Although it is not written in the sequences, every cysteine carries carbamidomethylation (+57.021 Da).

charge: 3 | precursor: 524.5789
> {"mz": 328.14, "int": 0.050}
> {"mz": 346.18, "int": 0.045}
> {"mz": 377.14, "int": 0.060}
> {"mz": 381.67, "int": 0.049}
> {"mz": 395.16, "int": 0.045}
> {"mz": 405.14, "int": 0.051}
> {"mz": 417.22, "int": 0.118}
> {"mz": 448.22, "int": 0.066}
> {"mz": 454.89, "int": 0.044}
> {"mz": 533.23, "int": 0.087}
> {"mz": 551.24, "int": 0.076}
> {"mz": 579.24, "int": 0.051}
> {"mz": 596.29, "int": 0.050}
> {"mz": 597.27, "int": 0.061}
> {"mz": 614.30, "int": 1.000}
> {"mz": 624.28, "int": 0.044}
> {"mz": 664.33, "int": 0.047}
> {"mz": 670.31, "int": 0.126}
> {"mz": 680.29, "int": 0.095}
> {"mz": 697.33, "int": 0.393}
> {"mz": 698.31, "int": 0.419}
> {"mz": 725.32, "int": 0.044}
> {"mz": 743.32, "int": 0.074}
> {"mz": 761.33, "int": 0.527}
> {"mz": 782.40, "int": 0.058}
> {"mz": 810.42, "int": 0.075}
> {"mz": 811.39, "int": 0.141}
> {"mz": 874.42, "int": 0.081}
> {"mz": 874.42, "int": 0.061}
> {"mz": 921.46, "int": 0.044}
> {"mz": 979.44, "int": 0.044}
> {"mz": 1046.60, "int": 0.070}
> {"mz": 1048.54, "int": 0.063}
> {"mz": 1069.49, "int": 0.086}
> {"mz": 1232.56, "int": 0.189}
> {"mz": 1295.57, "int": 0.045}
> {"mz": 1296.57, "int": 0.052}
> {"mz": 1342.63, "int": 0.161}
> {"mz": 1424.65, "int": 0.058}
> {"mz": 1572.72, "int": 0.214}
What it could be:
1) FKGDSYIM[Oxidation]GS[Dehydrated]AANGR (85%)
Molecular formula: C67H102N20O22S
Matched intensity: 68%
Backbone bonds with an ion: 8 of 14
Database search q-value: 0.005
Species: Akkermansia muciniphila
Order taken from the database: G3-D4, S5-Y6, G9-A11, N13-R15
Peaks accounted for: {"346.18": "y3", "417.22": "y4", "614.30": "y7", "761.33": "y8", "874.42": "y9", "1296.57": "y13", "1424.65": "y14", "448.22": "b4", "698.31": "b6", "811.39": "b7", "596.29": "y7-H2O", "597.27": "y7-NH3", "697.33": "y8-CH4SO", "743.32": "y8-H2O", "810.42": "y9-CH4SO", "1232.56": "y13-CH4SO", "680.29": "b6-H2O"}

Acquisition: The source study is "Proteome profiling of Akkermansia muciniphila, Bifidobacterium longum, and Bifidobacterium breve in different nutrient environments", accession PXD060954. Sample origin: Akkermansia muciniphila ATCC BAA-835. Digestion: trypsin. Measured on timsTOF Pro.